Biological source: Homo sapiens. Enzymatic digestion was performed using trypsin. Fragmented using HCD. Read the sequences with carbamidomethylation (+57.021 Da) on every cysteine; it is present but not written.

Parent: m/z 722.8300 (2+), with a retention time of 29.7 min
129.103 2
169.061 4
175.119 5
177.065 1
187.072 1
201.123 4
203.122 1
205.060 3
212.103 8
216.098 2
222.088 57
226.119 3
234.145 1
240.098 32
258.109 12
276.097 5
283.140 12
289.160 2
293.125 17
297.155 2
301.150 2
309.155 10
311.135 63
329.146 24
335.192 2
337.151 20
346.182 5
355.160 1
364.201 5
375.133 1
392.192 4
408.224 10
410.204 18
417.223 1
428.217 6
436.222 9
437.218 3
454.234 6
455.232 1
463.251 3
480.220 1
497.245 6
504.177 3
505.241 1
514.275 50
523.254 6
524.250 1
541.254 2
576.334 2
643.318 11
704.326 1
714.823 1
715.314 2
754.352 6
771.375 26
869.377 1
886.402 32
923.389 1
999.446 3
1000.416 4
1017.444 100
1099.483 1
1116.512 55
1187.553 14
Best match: [+43.0058]-N[+0.9840]AVVMDQEPAGNR (confidence 0.55); [+43.0058]-N[+0.9840]VAVMDQEPAGNR (confidence 0.45)
The order of two neighbouring residues is in doubt.
Measured neutral mass: 1443.645 Da
Peak labels under the best match: 1017.444 = y9, 311.135 = b3-H2O, 1116.512 = y10, 514.275 = y5, 886.402 = y8, 240.098 = QE-H2O internal, 771.375 = y7, 329.146 = b3, 337.151 = QEP-H2O internal, 410.204 = b4-H2O, 258.109 = QE internal, 643.318 = y6, 754.352 = y7-NH3, 428.217 = b4, 497.245 = y5-NH3, 346.182 = y3, 175.119 = y1, 1000.416 = y9-NH3, 226.119 = PAG internal, 504.177 = MDQE internal, 301.150 = a3, 289.160 = y2, 355.160 = QEP internal, 375.133 = MDQ internal, 417.223 = y4, 1099.483 = b10, 869.377 = y8-NH3